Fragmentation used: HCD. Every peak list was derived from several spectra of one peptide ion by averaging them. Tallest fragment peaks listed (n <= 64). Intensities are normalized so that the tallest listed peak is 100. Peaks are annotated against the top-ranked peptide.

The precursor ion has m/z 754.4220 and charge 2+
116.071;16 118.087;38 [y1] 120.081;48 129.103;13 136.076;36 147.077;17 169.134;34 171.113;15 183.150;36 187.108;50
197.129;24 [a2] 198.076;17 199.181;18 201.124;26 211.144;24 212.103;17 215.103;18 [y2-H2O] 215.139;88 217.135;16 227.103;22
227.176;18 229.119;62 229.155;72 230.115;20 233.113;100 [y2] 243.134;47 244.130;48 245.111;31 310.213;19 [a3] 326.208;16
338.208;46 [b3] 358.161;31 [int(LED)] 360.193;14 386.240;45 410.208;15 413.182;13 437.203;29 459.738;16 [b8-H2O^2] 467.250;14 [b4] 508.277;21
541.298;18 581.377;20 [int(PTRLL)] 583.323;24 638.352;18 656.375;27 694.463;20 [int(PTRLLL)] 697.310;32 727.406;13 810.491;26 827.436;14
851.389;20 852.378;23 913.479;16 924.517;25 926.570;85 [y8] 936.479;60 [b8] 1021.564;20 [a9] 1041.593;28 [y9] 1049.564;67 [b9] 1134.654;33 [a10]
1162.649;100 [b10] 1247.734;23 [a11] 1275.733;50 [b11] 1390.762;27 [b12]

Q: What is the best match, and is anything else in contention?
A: E(pyro)LLEDPTRLLLDV
Match probability: 99%

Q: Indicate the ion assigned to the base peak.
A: m/z 1162.649 corresponds to b10, i.e. the first 10 residues (ELLEDPTRLL), charge 1+.